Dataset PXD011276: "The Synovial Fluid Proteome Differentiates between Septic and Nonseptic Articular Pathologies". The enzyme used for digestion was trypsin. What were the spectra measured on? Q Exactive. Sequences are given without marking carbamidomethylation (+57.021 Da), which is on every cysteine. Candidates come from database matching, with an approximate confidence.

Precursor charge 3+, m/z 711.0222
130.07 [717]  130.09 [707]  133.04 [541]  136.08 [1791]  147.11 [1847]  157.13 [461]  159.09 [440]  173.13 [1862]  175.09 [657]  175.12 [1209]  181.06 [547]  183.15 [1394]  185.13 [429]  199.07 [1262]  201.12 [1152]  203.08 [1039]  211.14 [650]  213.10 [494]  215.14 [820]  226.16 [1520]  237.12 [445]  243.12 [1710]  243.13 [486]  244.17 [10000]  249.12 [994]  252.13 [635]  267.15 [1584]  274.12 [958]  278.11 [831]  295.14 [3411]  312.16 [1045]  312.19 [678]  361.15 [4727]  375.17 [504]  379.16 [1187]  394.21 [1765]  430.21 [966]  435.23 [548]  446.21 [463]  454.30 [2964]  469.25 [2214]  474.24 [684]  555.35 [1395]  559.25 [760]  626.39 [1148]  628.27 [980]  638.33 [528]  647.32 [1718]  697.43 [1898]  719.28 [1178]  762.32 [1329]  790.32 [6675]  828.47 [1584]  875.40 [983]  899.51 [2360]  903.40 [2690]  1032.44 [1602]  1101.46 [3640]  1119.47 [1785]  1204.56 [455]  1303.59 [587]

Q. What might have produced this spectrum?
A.
#1 RGTDECAIESIAMAATPIPK 0.99

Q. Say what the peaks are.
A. {"130.09": "y1-NH3", "133.04": "C(cam) immonium", "147.11": "y1", "157.13": "internal AI-CO", "173.13": "internal SI-CO", "175.09": "internal AM-CO", "183.15": "internal PI-CO", "185.13": "internal AI", "201.12": "internal SI", "203.08": "internal AM", "211.14": "internal PI", "215.14": "internal IE-CO", "226.16": "y2-H2O", "243.13": "internal IE", "244.17": "y2", "274.12": "internal AMA", "312.19": "internal TPI", "375.17": "internal MAAT", "430.21": "b4", "454.30": "y4", "555.35": "y5", "559.25": "b5", "626.39": "y6", "697.43": "y7", "719.28": "b6", "762.32": "a7", "790.32": "b7", "828.47": "y8", "875.40": "a8", "899.51": "y9", "903.40": "b8", "1032.44": "b9", "1101.46": "b10-H2O", "1119.47": "b10", "1303.59": "b12"}

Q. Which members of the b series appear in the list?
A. b4, b5, b6, b7, b8, b9, b10 and b12.